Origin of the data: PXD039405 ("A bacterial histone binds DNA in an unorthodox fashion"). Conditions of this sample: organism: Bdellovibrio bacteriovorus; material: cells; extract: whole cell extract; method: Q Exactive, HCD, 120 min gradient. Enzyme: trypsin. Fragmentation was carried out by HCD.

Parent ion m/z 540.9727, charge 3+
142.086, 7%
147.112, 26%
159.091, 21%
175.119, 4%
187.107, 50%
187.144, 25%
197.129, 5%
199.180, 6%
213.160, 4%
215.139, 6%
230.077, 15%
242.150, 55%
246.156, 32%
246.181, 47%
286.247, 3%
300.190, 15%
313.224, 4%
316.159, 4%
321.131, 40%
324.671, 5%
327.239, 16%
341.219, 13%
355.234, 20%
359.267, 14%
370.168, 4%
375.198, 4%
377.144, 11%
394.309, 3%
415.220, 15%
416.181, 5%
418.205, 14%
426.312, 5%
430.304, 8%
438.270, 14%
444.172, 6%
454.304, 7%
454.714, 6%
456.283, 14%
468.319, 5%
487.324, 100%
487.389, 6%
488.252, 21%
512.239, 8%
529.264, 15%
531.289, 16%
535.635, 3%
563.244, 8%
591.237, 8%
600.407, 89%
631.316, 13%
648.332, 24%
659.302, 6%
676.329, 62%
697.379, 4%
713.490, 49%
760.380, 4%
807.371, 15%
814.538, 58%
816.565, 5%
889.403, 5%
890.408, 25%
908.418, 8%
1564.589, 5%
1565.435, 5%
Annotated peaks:
| m/z | ion |
|---|---|
| 147.112 | y1 +K |
| 246.181 | y2 +V |
| 359.267 | y3 +I |
| 430.304 | y4 +A |
| 487.324 | y5 +G |
| 600.407 | y6 +L |
| 713.490 | y7 +L |
| 814.538 | y8 +T |
| 300.190 | b2 +LK(+58.01) |
| 415.220 | b3 +D |
| 529.264 | b4 +N |
| 676.329 | b5 +F |
| 807.371 | b6 +M |
| 908.418 | b7 +T |
| 454.714 | b7++ |
| 142.086 | b2-NH3++ |
| 512.239 | b4-NH3 |
| 659.302 | b5-NH3 |
| 890.408 | b7-H2O |
| 648.332 | a5 |
| 187.144 | int(TL-CO) |
| 197.129 | int(TL-H2O) |
| 213.160 | int(IV) |
| 215.139 | int(TL) |
| 230.077 | int(DN) |
| 242.150 | int(LGA) |
| 341.219 | int(GAIV) |
| 355.234 | int(LLGA) |
| 377.144 | int(DNF) |
| 416.181 | int(K(+58.01)DN) |
| 563.244 | int(K(+58.01)DNF) |
Candidates, best first:
1. LK(+58.01)DNFMTLLGAIVK (confidence 0.70)